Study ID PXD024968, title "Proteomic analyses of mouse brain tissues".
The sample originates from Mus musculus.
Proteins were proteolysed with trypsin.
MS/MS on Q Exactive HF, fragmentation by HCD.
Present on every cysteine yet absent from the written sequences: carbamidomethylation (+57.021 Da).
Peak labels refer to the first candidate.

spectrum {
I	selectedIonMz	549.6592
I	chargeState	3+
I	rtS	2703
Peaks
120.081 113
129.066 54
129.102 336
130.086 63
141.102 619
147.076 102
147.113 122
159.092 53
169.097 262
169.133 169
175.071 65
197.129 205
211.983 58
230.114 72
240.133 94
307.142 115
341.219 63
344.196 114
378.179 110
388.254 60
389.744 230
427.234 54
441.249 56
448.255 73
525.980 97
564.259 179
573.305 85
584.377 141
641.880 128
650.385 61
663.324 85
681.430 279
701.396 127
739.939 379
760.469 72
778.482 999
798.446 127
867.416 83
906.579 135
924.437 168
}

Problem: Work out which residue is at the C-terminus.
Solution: Lysine, i.e. K.

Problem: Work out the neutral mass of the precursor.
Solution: 1645.956 Da, which is the difference m/z − 1.00728 multiplied by 3.

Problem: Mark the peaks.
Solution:
778.48,y8
141.10,a2
739.94,y14++
129.10,y1-H2O
681.43,y7
169.10,b2
389.74,y8++
197.13,int PV
169.13,int PV-CO
584.38,y6
906.58,y9
641.88,y12++
701.40,int PVFTQK
147.11,y1
344.20,int PVF
120.08,imm(F)
525.98,y15+++
573.31,int PVFTQ
448.26,int PPPVG
230.11,int TQ
130.09,y1-NH3
341.22,y7++
388.25,y4
441.25,int PPVF
129.07,int GA

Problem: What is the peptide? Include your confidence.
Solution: APPVFTQKPPPVGALK
Confidence: 0.99